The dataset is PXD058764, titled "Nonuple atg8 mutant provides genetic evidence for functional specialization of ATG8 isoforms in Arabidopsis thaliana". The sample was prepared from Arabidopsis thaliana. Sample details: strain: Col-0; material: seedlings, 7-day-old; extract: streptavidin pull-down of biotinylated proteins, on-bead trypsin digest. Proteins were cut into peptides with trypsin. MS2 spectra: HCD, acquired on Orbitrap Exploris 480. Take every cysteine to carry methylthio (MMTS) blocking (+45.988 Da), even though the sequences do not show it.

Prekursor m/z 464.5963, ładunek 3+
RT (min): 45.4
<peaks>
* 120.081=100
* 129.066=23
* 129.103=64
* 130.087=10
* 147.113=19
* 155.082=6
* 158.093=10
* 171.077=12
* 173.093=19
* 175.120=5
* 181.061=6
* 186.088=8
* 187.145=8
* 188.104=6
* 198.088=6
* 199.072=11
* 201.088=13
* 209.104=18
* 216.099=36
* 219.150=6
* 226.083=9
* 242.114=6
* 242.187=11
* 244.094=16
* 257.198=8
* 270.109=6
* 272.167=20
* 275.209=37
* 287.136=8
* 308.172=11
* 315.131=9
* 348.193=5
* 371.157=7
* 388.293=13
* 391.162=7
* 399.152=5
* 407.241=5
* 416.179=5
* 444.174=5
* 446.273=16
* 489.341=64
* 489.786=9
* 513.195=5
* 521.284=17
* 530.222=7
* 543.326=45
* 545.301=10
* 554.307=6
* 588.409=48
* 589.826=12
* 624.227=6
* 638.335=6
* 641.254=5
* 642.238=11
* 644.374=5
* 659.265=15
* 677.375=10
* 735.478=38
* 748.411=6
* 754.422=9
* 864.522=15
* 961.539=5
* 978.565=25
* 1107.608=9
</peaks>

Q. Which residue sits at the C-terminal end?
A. R = arginine.

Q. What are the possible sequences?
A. AHVVNVGATPGLTR - 99%

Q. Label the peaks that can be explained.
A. [(158.093, "y1-17"), (175.120, "y1"), (209.104, "b2"), (272.167, "y5(2+)"), (308.172, "b3"), (407.241, "b4"), (446.273, "y4"), (521.284, "b5"), (543.326, "y5"), (644.374, "y6"), (677.375, "b7"), (748.411, "b8"), (754.422, "y8-18")]

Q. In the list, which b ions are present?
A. b2, b3, b4, b5, b7 and b8.

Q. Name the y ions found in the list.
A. y1, y4, y5 and y6.